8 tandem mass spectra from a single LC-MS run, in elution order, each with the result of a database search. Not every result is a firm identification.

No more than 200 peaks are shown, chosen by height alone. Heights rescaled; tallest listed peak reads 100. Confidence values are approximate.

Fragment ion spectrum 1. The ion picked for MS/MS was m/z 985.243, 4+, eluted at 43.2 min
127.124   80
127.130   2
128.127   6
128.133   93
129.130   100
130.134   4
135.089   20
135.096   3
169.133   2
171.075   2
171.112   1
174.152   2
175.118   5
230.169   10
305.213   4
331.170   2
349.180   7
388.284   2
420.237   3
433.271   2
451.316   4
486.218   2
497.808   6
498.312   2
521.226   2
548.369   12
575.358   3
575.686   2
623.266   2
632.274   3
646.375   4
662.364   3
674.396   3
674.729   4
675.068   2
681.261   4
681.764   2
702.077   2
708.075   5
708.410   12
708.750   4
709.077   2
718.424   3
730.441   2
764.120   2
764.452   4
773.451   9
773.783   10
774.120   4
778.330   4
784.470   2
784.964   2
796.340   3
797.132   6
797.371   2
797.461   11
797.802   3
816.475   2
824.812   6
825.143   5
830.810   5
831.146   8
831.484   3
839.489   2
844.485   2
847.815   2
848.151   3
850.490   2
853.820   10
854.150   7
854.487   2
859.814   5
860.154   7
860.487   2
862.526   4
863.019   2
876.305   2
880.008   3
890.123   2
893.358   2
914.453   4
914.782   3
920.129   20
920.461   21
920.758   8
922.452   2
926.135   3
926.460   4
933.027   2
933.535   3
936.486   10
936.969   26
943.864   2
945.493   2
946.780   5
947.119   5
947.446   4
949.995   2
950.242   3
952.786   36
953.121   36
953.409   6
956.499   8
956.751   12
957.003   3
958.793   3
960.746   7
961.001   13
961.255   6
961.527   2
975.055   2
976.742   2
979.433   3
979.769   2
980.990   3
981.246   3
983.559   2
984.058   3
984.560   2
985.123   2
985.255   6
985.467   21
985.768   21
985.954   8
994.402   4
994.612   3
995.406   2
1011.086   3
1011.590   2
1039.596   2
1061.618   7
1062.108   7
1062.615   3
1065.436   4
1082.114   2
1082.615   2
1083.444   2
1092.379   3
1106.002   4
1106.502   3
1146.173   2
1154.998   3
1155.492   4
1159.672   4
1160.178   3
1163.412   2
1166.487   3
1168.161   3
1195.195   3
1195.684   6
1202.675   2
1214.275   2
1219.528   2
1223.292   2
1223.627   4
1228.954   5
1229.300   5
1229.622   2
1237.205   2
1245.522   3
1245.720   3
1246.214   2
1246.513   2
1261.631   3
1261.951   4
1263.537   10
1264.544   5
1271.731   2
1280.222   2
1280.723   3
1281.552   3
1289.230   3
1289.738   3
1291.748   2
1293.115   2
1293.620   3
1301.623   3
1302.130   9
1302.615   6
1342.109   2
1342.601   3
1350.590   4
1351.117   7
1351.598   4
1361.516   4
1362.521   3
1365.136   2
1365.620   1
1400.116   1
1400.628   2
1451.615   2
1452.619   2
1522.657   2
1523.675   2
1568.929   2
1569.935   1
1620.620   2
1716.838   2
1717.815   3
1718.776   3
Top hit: (tmtpro)-QEK(tmtpro)PAEK(tmtpro)PAETPVATSPTATDS(ph)TSGDSSR
How sure: low
Next best: (tmtpro)-QEK(tmtpro)PAEK(tmtpro)PAETPVATSPTATDSTS(ph)GDSSR - very low; (tmtpro)-QEK(tmtpro)PAEK(tmtpro)PAETPVATSPTAT(ph)DSTSGDSSR - very low; (tmtpro)-QEK(tmtpro)PAEK(tmtpro)PAETPVATSPTATDST(ph)SGDSSR - very low
Measured neutral mass: 3936.943 Da
Annotated peaks for the first candidate: 127.124 = reporter ion, 127.130 = reporter ion, 128.127 = reporter ion, 128.133 = reporter ion, 129.130 = reporter ion, 130.134 = reporter ion, 175.118 = y1+, 305.213 = tag ion, 331.170 = y3-H2O+, 349.180 = y3+, 433.271 = b1+, 486.218 = PTATD internal, 497.808 = b3++, 498.312 = b3++ 13C, 521.226 = y5+, 575.358 = b7+++, 632.274 = y13-H3PO4++, 646.375 = b6++, 674.396 = b10+++, 674.729 = b10+++ 13C, 675.068 = b10+++ 13C2, 681.261 = y13++, 681.764 = y13++ 13C, 708.075 = b11+++, 708.410 = b11+++ 13C, 708.750 = b11+++ 13C2, 730.441 = EK(tmtpro)PA internal, 773.451 = b13+++, 773.783 = b13+++ 13C, 774.120 = b13+++ 13C2, 778.330 = y8-H3PO4+, 797.132 = b14+++, 797.461 = b14+++ 13C, 797.802 = b14+++ 13C2, 830.810 = b15+++, 831.146 = b15+++ 13C, 831.484 = b15+++ 13C2, 859.814 = b16+++, 860.154 = b16+++ 13C, 860.487 = b16+++ 13C2, 862.526 = b7++, 876.305 = y8+, 893.358 = y9-H3PO4+, 960.746 = precursor-H3PO4++++, 961.001 = precursor-H3PO4++++ 13C, 961.255 = precursor-H3PO4++++ 13C2, 980.990 = precursor-NH3++++, 981.246 = precursor-NH3++++ 13C, 994.402 = y10-H3PO4+, 994.612 = b3+, 995.406 = y10-H3PO4+ 13C, 1011.086 = b10++, 1011.590 = b10++ 13C, 1061.618 = b11++, 1065.436 = y11-H3PO4+, 1092.379 = y10+, 1159.672 = b13++, 1160.178 = b13++ 13C, 1163.412 = y11+, 1166.487 = y12-H3PO4+, 1195.195 = b14++, 1237.205 = b15-NH3++, 1245.720 = b15++, 1246.214 = b15++ 13C, 1263.537 = y13-H3PO4+, 1264.544 = y13-H3PO4+ 13C, 1280.222 = b16-H2O++, 1280.723 = b16-NH3++, 1289.230 = b16++, 1289.738 = b16++ 13C, 1291.748 = b6+, 1361.516 = y13+, 1362.521 = y13+ 13C, 1451.615 = y15-H3PO4+, 1452.619 = y15-H3PO4+ 13C, 1522.657 = y16-H3PO4+, 1620.620 = y16+, 1718.776 = y18-H3PO4+

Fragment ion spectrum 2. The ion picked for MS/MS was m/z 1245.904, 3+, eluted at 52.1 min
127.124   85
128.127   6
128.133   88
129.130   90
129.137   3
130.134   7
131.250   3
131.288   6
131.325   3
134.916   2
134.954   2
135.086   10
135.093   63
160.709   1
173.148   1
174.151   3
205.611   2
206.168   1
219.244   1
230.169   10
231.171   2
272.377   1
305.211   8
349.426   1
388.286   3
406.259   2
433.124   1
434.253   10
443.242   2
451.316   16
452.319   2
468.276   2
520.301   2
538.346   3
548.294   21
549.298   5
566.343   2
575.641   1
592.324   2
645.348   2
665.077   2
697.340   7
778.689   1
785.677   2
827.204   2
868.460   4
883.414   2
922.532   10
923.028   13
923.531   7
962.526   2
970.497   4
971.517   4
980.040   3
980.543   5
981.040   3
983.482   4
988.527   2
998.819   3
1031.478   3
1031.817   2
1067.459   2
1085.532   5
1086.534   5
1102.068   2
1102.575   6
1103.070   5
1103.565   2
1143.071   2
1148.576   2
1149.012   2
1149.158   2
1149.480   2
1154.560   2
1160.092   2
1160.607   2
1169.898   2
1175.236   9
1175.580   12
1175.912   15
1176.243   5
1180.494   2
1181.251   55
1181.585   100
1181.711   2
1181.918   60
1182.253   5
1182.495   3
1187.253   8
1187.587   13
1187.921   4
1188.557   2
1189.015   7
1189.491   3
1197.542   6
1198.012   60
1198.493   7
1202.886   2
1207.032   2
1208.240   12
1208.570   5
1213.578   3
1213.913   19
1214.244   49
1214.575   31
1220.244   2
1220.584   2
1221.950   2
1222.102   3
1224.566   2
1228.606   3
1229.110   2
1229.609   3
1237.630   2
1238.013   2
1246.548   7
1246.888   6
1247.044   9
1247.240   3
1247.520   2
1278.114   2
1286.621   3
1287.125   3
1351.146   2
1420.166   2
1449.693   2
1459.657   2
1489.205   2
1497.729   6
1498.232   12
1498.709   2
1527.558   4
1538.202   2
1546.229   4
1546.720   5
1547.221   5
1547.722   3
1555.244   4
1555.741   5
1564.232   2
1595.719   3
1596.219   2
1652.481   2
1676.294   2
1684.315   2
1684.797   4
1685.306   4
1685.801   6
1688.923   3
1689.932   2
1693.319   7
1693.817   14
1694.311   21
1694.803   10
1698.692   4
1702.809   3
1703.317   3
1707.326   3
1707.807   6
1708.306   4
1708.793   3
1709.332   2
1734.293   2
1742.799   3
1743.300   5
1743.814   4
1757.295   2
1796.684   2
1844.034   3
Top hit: (tmtpro)-ETS(ph)DAFHSATYTTISQLPDTETHS(ph)ISK(tmtpro)
How sure: low
Next best: (tmtpro)-ETS(ph)DAFHSATYTTISQLPDTET(ph)HSISK(tmtpro) - very low; (tmtpro)-ETS(ph)DAFHSATYTTISQLPDT(ph)ETHSISK(tmtpro) - very low; (tmtpro)-ET(ph)SDAFHSATYTTISQLPDTETHS(ph)ISK(tmtpro) - very low
Measured neutral mass: 3734.690 Da
Annotated peaks for the first candidate: 127.124 = reporter ion, 128.127 = reporter ion, 128.133 = reporter ion, 129.130 = reporter ion, 129.137 = reporter ion, 130.134 = reporter ion, 305.211 = tag ion, 406.259 = a1+, 434.253 = b1+, 451.316 = y1+, 452.319 = y1+ 13C, 538.346 = y2+, 970.497 = y14++, 1286.621 = y8+, 1351.146 = y21++, 1459.657 = b23++, 1498.709 = y10+

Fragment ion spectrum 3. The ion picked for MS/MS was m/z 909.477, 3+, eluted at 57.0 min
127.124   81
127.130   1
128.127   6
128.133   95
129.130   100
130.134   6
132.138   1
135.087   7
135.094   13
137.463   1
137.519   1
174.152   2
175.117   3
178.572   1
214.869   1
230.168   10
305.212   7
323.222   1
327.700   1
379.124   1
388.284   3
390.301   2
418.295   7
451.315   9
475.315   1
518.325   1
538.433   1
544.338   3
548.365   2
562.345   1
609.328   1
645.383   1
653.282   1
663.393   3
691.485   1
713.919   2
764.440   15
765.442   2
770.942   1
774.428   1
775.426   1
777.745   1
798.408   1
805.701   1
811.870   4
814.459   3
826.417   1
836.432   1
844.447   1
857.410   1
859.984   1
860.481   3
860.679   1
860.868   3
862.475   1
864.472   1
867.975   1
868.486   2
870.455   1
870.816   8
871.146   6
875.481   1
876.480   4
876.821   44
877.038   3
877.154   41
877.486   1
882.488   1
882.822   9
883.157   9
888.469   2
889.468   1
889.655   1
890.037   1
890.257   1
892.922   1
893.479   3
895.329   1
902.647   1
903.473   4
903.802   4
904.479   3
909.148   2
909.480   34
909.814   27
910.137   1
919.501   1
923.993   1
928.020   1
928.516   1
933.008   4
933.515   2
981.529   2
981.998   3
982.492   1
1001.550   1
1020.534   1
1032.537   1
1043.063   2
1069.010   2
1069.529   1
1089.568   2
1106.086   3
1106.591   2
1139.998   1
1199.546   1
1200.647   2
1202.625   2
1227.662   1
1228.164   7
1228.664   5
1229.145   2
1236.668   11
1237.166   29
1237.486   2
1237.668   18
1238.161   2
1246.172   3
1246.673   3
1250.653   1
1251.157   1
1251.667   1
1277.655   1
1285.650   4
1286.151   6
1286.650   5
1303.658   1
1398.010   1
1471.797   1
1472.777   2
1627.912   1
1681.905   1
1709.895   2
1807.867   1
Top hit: (tmtpro)-IGS(ph)TENISNTK(tmtpro)EPSEK(tmtpro)
How sure: high
Calculated monoisotopic mass: 2725.4357 Da | Measured neutral mass: 2725.409 Da
Annotated peaks: 127.124 = reporter ion, 127.130 = reporter ion, 128.127 = reporter ion, 128.133 = reporter ion, 129.130 = reporter ion, 130.134 = reporter ion, 132.138 = reporter ion, 305.212 = tag ion, 390.301 = a1+, 418.295 = b1+, 451.315 = y1+, 475.315 = b2+, 544.338 = b3-H3PO4+, 562.345 = y2-H2O+, 645.383 = b4-H3PO4+, 663.393 = y6++, 713.919 = y7++, 764.440 = y4+, 765.442 = y4+ 13C, 770.942 = y8++, 774.428 = b5-H3PO4+, 775.426 = b5-H3PO4+ 13C, 814.459 = y9++, 862.475 = y10-NH3++, 868.486 = b11-H3PO4++, 875.481 = y5-H2O+, 876.821 = precursor-H3PO4+++, 877.154 = precursor-H3PO4+++ 13C, 877.486 = precursor-H3PO4+++ 13C2, 888.469 = b6-H3PO4+, 889.468 = b6-H3PO4+ 13C, 893.479 = y5+, 903.473 = precursor-H2O+++, 903.802 = precursor-H2O+++ 13C, 909.480 = precursor+++, 909.814 = precursor+++ 13C, 919.501 = y11-NH3++, 928.020 = y11++, 928.516 = y11++ 13C, 933.008 = b12-H3PO4++, 933.515 = b12-H3PO4++ 13C, 981.529 = b13-H3PO4++, 981.998 = b12++, 982.492 = b12++ 13C, 1001.550 = b7-H3PO4+, 1043.063 = y13++, 1089.568 = b15-H3PO4++, 1106.086 = y15-H3PO4++, 1106.591 = y15-H3PO4++ 13C, 1202.625 = b9-H3PO4+, 1303.658 = b10-H3PO4+, 1627.912 = y9+

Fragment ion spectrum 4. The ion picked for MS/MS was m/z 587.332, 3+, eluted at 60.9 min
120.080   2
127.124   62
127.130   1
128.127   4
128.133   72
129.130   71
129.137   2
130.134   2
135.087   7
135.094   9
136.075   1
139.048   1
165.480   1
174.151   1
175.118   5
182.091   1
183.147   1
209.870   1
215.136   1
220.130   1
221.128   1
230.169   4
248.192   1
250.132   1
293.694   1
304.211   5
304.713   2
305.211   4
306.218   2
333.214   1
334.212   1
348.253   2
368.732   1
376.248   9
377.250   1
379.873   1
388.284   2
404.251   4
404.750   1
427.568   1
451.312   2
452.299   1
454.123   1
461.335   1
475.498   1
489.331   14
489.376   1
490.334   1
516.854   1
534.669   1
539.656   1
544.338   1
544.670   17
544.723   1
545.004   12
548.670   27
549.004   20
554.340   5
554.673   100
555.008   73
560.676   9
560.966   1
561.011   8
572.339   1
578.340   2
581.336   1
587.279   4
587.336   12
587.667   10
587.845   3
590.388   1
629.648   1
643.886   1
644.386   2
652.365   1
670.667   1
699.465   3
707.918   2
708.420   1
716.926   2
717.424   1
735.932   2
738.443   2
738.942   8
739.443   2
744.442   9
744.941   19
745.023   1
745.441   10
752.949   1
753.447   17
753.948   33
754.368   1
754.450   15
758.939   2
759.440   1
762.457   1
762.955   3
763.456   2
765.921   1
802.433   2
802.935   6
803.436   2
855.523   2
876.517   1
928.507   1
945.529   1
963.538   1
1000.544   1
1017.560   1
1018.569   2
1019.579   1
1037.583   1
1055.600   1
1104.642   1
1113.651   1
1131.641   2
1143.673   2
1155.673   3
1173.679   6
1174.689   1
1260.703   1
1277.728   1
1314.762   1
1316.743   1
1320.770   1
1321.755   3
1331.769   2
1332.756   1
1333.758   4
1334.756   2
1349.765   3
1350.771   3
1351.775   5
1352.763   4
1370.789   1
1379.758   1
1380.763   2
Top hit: (tmtpro)-ALPLSS(ph)AEK(tmtpro)R
How sure: moderate
Next best: (tmtpro)-ALPLS(ph)SAEK(tmtpro)R - very low
Measured neutral mass: 1758.974 Da
Annotated peaks for the first candidate: 127.124 = reporter ion, 127.130 = reporter ion, 128.127 = reporter ion, 128.133 = reporter ion, 129.130 = reporter ion, 129.137 = reporter ion, 130.134 = reporter ion, 175.118 = y1+, 304.211 = y2++, 304.713 = y2++ 13C, 305.211 = tag ion, 348.253 = a1+, 368.732 = y3++, 376.248 = b1+, 377.250 = b1+ 13C, 404.251 = y4++, 404.750 = y4++ 13C, 461.335 = a2+, 489.331 = b2+, 490.334 = b2+ 13C, 554.673 = precursor-H3PO4+++, 555.008 = precursor-H3PO4+++ 13C, 590.388 = y2-NH3+, 643.886 = y9-H3PO4++, 699.465 = b4+, 855.523 = b6-H3PO4+, 876.517 = y5-H3PO4+, 963.538 = y6-H3PO4+, 1055.600 = b8-H3PO4+, 1173.679 = y8-H3PO4+, 1174.689 = y8-H3PO4+ 13C

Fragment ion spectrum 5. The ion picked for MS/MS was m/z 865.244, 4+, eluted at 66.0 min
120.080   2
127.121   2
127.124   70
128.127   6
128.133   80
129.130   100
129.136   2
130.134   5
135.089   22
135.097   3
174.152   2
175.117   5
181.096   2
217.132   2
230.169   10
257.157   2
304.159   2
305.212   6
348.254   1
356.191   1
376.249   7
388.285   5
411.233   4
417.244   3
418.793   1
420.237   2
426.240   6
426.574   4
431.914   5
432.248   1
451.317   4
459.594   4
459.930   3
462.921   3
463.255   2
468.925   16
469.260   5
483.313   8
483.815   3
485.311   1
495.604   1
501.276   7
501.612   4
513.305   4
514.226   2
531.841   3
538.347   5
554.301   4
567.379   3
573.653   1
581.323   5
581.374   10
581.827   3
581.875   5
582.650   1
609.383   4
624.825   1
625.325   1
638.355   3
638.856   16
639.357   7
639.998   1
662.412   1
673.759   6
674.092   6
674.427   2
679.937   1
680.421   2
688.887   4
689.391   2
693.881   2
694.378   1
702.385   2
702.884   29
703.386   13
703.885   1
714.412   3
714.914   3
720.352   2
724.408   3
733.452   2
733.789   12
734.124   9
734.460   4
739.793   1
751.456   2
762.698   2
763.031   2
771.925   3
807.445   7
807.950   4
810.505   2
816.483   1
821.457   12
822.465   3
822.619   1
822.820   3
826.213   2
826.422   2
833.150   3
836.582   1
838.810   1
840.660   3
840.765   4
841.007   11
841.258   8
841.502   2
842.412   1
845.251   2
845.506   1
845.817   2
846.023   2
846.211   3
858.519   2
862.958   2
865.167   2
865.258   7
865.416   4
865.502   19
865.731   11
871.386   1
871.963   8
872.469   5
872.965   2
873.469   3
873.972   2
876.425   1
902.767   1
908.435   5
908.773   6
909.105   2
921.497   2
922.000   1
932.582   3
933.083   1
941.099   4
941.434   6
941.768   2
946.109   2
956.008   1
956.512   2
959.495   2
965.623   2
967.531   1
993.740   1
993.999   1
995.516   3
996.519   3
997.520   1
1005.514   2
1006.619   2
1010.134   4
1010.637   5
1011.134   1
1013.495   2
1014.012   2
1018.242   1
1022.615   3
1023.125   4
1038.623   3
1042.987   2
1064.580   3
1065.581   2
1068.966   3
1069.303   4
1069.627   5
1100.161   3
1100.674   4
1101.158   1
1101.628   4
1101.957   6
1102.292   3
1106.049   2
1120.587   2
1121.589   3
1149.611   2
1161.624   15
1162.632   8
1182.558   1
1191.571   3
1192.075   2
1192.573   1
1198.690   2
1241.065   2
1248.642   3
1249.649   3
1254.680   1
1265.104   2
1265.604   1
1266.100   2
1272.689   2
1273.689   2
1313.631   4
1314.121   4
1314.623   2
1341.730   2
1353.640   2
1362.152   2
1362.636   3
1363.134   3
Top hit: (tmtpro)-K(tmtpro)VEPVPVTK(tmtpro)QPT(ph)PPSEAAASK(tmtpro)
How sure: very high
Calculated monoisotopic mass: 3456.9739 Da | Measured neutral mass: 3456.947 Da
Annotated peaks: 127.121 = reporter ion, 127.124 = reporter ion, 128.127 = reporter ion, 128.133 = reporter ion, 129.130 = reporter ion, 129.136 = reporter ion, 130.134 = reporter ion, 305.212 = tag ion, 418.793 = b2++, 451.317 = y1+, 483.313 = b3++, 483.815 = b3++ 13C, 531.841 = b4++, 538.347 = y2+, 581.323 = y9++, 581.374 = b5++, 581.827 = y9++ 13C, 581.875 = b5++ 13C, 609.383 = y3+, 662.412 = y4-H2O+, 673.759 = b10+++, 674.092 = b10+++ 13C, 674.427 = b10+++ 13C2, 680.421 = y4+, 720.352 = y11++, 733.452 = y5-H2O+, 751.456 = y5+, 836.582 = b2+, 946.109 = b9++, 965.623 = b3+, 967.531 = y7+, 1010.134 = b10++, 1010.637 = b10++ 13C, 1011.134 = b10++ 13C2, 1064.580 = y8+, 1065.581 = y8+ 13C, 1161.624 = y9+, 1162.632 = y9+ 13C, 1341.730 = y11-H3PO4+

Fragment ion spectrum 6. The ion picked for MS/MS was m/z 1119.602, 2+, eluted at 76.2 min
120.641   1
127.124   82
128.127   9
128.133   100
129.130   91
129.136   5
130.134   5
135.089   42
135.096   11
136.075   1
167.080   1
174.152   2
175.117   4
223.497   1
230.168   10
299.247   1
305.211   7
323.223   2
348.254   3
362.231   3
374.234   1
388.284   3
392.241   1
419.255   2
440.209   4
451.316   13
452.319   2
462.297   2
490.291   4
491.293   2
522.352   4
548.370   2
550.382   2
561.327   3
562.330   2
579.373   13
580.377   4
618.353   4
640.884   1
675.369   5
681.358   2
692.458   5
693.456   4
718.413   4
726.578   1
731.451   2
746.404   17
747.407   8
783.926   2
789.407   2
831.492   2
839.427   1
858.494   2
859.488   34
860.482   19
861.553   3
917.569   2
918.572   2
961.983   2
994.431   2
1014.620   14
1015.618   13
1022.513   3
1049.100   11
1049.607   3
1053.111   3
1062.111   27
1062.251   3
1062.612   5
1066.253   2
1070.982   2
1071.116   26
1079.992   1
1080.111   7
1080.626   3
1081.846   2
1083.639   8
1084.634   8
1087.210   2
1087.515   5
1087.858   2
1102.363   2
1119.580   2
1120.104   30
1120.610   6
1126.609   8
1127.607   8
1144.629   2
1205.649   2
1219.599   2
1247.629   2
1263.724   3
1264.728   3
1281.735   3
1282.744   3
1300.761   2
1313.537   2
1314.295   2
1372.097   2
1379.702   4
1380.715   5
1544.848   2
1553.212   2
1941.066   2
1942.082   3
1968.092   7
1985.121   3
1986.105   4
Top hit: (tmtpro)-GGAAGGALPTS(ph)PGPALGAK(tmtpro)
How sure: very high
Calculated monoisotopic mass: 2237.2066 Da | Measured neutral mass: 2237.189 Da
Annotated peaks: 127.124 = reporter ion, 128.127 = reporter ion, 128.133 = reporter ion, 129.130 = reporter ion, 129.136 = reporter ion, 130.134 = reporter ion, 305.211 = tag ion, 362.231 = b1+, 419.255 = b2+, 451.316 = y1+, 452.319 = y1+ 13C, 462.297 = a3+, 490.291 = b3+, 491.293 = b3+ 13C, 522.352 = y2+, 561.327 = b4+, 579.373 = y3+, 580.377 = y3+ 13C, 618.353 = b5+, 675.369 = b6+, 681.358 = y11-H2O++, 692.458 = y4+, 693.456 = y4+ 13C, 718.413 = a7+, 746.404 = b7+, 747.407 = b7+ 13C, 831.492 = a8+, 859.488 = b8+, 917.569 = y7+, 918.572 = y7+ 13C, 1014.620 = y8+, 1015.618 = y8+ 13C, 1083.639 = y9-H3PO4+, 1084.634 = y9-H3PO4+ 13C, 1126.609 = b11-H3PO4+, 1127.607 = b11-H3PO4+ 13C, 1281.735 = y11-H3PO4+, 1282.744 = y11-H3PO4+ 13C, 1379.702 = y11+, 1380.715 = y11+ 13C

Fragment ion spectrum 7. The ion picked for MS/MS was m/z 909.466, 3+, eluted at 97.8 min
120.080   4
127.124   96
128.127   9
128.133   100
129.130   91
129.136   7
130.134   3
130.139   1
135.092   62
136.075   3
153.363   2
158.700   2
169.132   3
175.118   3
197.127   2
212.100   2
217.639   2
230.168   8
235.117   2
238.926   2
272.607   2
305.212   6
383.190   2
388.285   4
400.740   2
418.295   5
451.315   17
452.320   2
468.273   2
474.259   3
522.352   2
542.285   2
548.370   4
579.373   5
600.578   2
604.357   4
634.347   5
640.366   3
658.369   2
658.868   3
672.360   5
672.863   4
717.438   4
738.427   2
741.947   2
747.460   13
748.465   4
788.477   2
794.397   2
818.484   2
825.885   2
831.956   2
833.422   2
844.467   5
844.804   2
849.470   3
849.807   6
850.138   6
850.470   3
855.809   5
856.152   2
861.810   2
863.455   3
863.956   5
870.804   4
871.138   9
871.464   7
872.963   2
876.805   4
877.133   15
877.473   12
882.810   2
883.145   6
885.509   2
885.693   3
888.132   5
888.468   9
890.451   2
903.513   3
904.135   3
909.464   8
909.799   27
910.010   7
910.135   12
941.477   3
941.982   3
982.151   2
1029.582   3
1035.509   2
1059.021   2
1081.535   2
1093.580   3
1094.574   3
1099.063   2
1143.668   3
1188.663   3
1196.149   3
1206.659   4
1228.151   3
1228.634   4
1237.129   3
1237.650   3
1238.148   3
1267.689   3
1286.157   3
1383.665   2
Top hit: (tmtpro)-LGELTM(ox)QLHPVADSS(ph)PAGAK(tmtpro)
How sure: high
Next best: (tmtpro)-LGELTM(ox)QLHPVADS(ph)SPAGAK(tmtpro) - very low
Calculated monoisotopic mass: 2725.4007 Da | Measured neutral mass: 2725.376 Da
Annotated peaks for the first candidate: 127.124 = reporter ion, 128.127 = reporter ion, 128.133 = reporter ion, 129.130 = reporter ion, 129.136 = reporter ion, 130.134 = reporter ion, 130.139 = reporter ion, 305.212 = tag ion, 383.190 = PVAD internal, 418.295 = b1+, 451.315 = y1+, 452.320 = y1+ 13C, 522.352 = y2+, 579.373 = y3+, 604.357 = b3+, 672.360 = b9++, 672.863 = b9++ 13C, 717.438 = b4+, 747.460 = y5+, 748.465 = y5+ 13C, 818.484 = b5+, 863.455 = b13++, 863.956 = b13++ 13C, 876.805 = precursor-H3PO4+++, 888.132 = precursor-CH4SO+++, 888.468 = precursor-CH4SO+++ 13C, 903.513 = y7-H3PO4+, 909.464 = precursor+++, 941.477 = b15-H3PO4++, 941.982 = b15-H3PO4++ 13C, 1029.582 = b7-CH4SO+, 1093.580 = b7+, 1094.574 = b7+ 13C, 1206.659 = b8+, 1383.665 = y11+

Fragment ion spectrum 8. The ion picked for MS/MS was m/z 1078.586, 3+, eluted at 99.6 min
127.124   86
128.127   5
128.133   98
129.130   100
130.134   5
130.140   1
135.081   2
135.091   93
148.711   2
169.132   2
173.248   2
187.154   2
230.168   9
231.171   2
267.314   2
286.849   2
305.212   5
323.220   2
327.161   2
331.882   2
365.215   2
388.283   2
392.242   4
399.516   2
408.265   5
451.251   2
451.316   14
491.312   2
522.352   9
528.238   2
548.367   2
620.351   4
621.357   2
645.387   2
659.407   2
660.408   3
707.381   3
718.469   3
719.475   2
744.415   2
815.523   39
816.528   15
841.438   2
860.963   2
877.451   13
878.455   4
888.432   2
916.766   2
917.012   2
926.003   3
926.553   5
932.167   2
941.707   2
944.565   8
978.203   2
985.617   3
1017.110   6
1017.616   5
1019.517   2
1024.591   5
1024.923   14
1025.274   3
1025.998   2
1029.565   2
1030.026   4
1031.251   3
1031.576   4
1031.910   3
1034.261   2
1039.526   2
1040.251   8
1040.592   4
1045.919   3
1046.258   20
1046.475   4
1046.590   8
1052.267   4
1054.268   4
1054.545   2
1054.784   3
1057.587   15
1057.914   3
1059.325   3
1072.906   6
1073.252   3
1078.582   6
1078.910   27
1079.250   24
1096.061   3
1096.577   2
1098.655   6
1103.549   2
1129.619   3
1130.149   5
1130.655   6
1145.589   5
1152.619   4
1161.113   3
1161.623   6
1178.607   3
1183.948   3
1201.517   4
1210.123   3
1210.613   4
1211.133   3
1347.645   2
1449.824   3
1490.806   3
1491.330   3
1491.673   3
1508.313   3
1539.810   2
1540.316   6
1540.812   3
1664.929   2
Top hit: (tmtpro)-SVESTS(ph)PEPSK(tmtpro)IM(ox)LVEPPVAK(tmtpro)
How sure: high
Next best: (tmtpro)-SVEST(ph)SPEPSK(tmtpro)IM(ox)LVEPPVAK(tmtpro) - very low
Calculated monoisotopic mass: 3232.7488 Da | Measured neutral mass: 3232.736 Da
Annotated peaks for the first candidate: 127.124 = reporter ion, 128.127 = reporter ion, 128.133 = reporter ion, 129.130 = reporter ion, 130.134 = reporter ion, 130.140 = reporter ion, 305.212 = tag ion, 365.215 = PPVA internal, 392.242 = b1+, 408.265 = y5++, 451.316 = y1+, 491.312 = b2+, 522.352 = y2+, 620.351 = b3+, 621.357 = b3+ 13C, 707.381 = b4+, 718.469 = y4+, 719.475 = y4+ 13C, 815.523 = y5+, 816.528 = y5+ 13C, 877.451 = b6-H3PO4+, 878.455 = b6-H3PO4+ 13C, 917.012 = b12-H3PO4++, 926.553 = y6-H2O+, 944.565 = y6+, 1017.110 = y13++, 1017.616 = y13++ 13C, 1045.919 = precursor-H3PO4+++, 1072.906 = precursor-NH3+++, 1078.582 = precursor+++, 1096.061 = b14++, 1103.549 = b8-H3PO4+, 1130.149 = y15++, 1130.655 = y15++ 13C, 1145.589 = b15++, 1161.113 = b16-H3PO4++, 1161.623 = b16-H3PO4++ 13C, 1201.517 = b8+

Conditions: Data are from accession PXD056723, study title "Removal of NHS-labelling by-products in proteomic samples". The study's record names Homo sapiens and Bos taurus. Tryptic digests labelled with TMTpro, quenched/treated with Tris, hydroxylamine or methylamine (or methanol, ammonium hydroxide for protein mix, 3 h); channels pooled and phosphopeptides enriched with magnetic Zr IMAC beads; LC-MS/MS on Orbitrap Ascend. Sample details: strain: Expi293; material: cell line tryptic peptides; treatment: pooled quench conditions; extract: phosphopeptide enriched (Zr IMAC); pooled channels: Tris, hydroxylamine, methylamine quench. Protein cleavage by trypsin. MS instrument: Orbitrap Ascend | fragmentation: HCD.